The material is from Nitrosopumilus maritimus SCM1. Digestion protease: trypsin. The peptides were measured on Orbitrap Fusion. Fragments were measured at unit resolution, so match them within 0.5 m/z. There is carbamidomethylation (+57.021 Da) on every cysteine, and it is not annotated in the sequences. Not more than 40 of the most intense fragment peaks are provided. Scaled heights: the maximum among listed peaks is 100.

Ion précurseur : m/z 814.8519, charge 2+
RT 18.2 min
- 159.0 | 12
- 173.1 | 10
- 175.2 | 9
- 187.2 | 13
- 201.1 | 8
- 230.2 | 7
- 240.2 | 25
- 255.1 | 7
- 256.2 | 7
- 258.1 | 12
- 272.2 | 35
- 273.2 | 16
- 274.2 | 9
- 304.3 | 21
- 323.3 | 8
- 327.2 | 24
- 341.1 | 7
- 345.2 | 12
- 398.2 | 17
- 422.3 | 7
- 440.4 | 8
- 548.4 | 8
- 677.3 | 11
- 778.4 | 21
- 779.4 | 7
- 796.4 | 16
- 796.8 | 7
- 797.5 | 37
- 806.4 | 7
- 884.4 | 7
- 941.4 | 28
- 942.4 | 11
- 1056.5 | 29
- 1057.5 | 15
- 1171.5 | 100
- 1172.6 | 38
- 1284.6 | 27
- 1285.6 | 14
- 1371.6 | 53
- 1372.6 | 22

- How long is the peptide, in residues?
  The peptide is 14 residues long.

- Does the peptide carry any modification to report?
  None.

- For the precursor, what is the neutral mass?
  Taking the proton mass 1.00728 off the m/z and then multiplying by 2 gives 1627.689 Da.

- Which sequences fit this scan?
  ASVSIDDYTEEDER
Confidence in the match: 99%
Other candidates: none

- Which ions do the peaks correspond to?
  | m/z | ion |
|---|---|
| 159.0 | b2 |
| 175.2 | y1 |
| 230.2 | a3 |
| 240.2 | b3-H2O |
| 258.1 | b3 |
| 304.3 | y2 |
| 327.2 | b4-H2O |
| 345.2 | b4 |
| 440.4 | b5-H2O |
| 548.4 | y4 |
| 677.3 | y5 |
| 778.4 | y6 |
| 941.4 | y7 |
| 942.4 | y7 M+1 |
| 1056.5 | y8 |
| 1057.5 | y8 M+1 |
| 1171.5 | y9 |
| 1172.6 | y9 M+1 |
| 1284.6 | y10 |
| 1285.6 | y10 M+1 |
| 1371.6 | y11 |
| 1372.6 | y11 M+1 |

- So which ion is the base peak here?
  For m/z 1171.5, the assignment is y9: the last 9 residues (DDYTEEDER), charge 1+.

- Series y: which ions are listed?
  y1, y2, y4, y5, y6, y7, y8, y9, y10 and y11.

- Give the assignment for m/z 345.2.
  The peak at m/z 345.2 is the ion b4, which here means the first 4 residues (ASVS), charge 1+.